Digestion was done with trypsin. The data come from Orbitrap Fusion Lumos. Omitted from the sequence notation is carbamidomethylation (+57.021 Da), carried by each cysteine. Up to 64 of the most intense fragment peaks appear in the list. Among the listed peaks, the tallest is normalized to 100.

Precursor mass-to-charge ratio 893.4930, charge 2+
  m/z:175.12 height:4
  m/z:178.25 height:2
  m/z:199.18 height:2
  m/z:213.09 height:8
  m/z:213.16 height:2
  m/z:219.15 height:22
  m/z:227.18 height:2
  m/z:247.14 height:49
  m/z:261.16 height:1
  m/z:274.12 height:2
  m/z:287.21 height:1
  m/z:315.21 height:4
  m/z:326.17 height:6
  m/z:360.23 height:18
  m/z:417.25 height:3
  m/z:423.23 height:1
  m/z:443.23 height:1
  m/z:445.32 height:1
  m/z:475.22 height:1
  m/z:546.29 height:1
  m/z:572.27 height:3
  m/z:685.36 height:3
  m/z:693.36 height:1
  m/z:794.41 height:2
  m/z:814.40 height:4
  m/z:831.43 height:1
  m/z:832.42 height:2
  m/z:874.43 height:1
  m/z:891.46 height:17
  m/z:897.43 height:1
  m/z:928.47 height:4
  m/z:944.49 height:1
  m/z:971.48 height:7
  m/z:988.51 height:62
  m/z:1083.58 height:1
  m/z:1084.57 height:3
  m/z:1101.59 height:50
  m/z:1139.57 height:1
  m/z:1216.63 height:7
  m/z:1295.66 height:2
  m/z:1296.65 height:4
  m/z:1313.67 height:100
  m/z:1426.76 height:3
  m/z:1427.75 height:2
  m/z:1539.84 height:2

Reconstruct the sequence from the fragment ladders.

The neutral mass calculated from the precursor m/z 893.4930 and charge 2+ is 1784.971 Da.

The y ladder begins at 19.018 (water plus a proton) and is read from the C-terminus:
y1 175.12: +156.10 = R
y3 417.25: +242.13 = possibly E + L/I, or K + N (order not shown)
y4 546.29: +129.04 = E
y5 693.36: +147.07 = F
y6 794.41: +101.05 = T
y7 891.46: +97.05 = P
y8 988.51: +97.05 = P
y9 1101.59: +113.08 = L/I
y10 1216.63: +115.04 = D
y11 1313.67: +97.04 = P
y12 1426.76: +113.09 = L/I
y13 1539.84: +113.08 = L/I
From: last y ion; to: whole peptide (MH+); difference: 246.14 = possibly F + V (order not shown)

The b series is read from the N-terminus and starts from a proton (1.007):
b2 247.14: +246.13 = possibly F + V (order not shown)
b3 360.23: +113.09 = L/I

Reading, N- to C-terminus: [gap 246.13]LLPDLPPTFE[gap 242.13]R (unresolved stretches are given as masses). Each L may be isoleucine.

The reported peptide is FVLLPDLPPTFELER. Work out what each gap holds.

- FV: calculated 246.137, observed 246.13
- LE: calculated 242.127, observed 242.13
Calculated mass 1784.971 Da; observed 1784.971 Da.

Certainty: confident
Peak annotations: 175.12 = y1, 199.18 = internal LL-CO, 213.09 = internal PD, 213.16 = internal VL, 219.15 = a2, 227.18 = internal LL, 247.14 = b2, 326.17 = internal LPD, 360.23 = b3, 417.25 = y3, 423.23 = internal PDLP, 443.23 = internal PPTF, 475.22 = internal PTFE, 546.29 = y4, 572.27 = internal PPTFE, 693.36 = y5, 794.41 = y6, 874.43 = y7-NH3, 891.46 = y7, 971.48 = y8-NH3, 988.51 = y8, 1083.58 = y9-H2O, 1084.57 = y9-NH3, 1101.59 = y9, 1216.63 = y10, 1295.66 = y11-H2O, 1296.65 = y11-NH3, 1313.67 = y11, 1426.76 = y12, 1539.84 = y13